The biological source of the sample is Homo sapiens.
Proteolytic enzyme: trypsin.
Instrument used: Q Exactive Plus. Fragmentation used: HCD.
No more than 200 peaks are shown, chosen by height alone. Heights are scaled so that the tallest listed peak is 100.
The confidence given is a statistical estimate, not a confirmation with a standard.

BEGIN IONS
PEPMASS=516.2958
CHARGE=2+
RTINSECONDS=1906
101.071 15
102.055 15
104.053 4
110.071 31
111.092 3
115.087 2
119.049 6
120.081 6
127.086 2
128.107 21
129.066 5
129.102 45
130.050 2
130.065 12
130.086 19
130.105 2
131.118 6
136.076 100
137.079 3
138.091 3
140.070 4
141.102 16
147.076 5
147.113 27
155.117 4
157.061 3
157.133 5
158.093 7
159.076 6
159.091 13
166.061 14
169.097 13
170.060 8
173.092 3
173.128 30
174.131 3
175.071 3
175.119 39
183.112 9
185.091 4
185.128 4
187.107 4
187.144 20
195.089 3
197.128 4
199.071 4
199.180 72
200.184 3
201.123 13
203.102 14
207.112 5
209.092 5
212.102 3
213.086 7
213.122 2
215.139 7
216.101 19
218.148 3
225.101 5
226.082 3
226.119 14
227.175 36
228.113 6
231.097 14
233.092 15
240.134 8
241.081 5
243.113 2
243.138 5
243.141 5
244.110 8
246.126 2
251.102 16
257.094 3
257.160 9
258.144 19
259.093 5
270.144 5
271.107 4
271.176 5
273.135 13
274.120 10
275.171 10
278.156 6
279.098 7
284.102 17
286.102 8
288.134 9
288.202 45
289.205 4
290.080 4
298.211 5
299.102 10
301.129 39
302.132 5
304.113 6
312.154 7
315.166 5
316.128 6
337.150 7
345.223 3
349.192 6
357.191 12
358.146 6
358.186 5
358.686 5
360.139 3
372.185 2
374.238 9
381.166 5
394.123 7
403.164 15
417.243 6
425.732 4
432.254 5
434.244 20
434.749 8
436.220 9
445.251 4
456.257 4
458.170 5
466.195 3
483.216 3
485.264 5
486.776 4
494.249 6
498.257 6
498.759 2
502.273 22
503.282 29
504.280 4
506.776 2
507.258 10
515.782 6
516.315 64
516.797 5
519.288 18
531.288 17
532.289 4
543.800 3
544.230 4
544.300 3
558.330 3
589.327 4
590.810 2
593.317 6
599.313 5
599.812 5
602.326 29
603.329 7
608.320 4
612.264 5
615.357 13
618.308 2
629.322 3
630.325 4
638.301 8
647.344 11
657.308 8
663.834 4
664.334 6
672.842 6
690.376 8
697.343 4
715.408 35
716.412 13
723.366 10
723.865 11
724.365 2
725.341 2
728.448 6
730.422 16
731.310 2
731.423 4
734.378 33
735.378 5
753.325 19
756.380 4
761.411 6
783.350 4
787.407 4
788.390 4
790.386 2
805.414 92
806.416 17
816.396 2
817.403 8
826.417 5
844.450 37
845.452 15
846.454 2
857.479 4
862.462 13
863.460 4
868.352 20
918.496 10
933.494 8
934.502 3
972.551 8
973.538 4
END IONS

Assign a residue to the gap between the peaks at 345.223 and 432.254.
The peaks are 87.031 apart, matching serine (S) with residue mass 87.032.

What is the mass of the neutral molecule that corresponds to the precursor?
Result 1030.577 Da; calc: (m/z − 1.00728) × 2.

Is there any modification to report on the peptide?
Modifications to report: none.

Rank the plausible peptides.
  LLASQSSGLR	99%

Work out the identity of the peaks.
Q immonium at 101.071, y1-NH3 at 158.093, y1 at 175.119, a2 at 199.180, a2 iso1 at 200.184, b2 at 227.175, int SGL-H2O at 240.134, int SGL at 258.144, y2-NH3 at 271.176, y2 at 288.202, y2 iso1 at 289.205, b3 at 298.211, y3 at 345.223, y7-H2O^2 at 358.686, y4 at 432.254, y5 at 519.288, y6-NH3 at 630.325, y6 at 647.344, y7 at 734.378, y7 iso1 at 735.378, y8-H2O at 787.407, y8-NH3 at 788.390, y8 at 805.414, y8 iso1 at 806.416, y9 at 918.496
Likely interfering peptide: SSELLGQAAR, charge 2, m/z 516.28; its peaks: b2 at 175.071, b3 at 304.113, y4 at 445.251, y5 at 502.273, y6 at 615.357, y8 at 857.479